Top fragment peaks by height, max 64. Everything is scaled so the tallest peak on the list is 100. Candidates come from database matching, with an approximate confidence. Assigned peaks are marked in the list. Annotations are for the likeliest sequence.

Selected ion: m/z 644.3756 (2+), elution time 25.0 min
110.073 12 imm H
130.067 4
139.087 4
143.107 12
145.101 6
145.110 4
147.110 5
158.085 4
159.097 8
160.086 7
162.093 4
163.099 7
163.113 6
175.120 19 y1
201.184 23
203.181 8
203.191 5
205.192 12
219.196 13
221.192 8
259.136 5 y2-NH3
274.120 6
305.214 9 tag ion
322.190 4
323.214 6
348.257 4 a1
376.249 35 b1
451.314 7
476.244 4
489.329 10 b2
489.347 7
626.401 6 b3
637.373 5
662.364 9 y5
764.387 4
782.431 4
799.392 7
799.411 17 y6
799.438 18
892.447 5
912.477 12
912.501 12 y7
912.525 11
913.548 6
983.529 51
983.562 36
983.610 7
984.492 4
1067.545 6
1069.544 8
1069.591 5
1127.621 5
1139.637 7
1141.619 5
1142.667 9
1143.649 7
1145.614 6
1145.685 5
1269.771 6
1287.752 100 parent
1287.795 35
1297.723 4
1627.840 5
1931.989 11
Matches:
* [iTRAQ8plex]-AIHSWLTR, 95%
Modified residues: an iTRAQ 8-plex tag on the N-terminus | Calculated monoisotopic mass: 1286.7402 Da | Error: -2.8 ppm | Explained intensity: 34% | Precursor neutral mass: 1286.737 Da | Stretches of unproven order: S4-T7

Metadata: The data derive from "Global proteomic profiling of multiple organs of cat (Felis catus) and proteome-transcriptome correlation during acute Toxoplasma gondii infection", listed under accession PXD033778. This one is from Felis catus. Proteins were proteolysed with trypsin. The data come from TripleTOF 5600.